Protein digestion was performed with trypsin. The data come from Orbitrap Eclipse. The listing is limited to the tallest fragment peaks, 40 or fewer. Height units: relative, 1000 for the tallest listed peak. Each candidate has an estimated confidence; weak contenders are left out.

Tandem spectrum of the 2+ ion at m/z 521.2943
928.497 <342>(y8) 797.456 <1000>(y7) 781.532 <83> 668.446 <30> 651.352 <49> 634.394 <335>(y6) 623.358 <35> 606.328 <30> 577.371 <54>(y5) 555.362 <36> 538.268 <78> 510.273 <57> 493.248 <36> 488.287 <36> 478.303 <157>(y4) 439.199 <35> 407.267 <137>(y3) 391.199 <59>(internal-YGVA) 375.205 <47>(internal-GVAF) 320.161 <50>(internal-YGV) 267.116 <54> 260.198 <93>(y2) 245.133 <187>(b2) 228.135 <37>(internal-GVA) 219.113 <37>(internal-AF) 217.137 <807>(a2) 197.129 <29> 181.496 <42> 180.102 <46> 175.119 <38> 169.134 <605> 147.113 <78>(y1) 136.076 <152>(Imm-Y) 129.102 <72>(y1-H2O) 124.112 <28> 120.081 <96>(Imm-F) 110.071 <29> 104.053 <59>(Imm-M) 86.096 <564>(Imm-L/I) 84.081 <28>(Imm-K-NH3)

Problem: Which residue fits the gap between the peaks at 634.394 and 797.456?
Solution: The match is tyrosine (Y): gap 163.062, residue mass 163.063.

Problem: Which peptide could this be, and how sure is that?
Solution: {"IMYGVAFLK": "99%"}

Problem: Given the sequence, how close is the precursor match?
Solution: Taking 521.2937 as the calculated m/z, the error equals +1.1 ppm.

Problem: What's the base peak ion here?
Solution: m/z 797.456 is y7: the last 7 residues (YGVAFLK), charge 1+.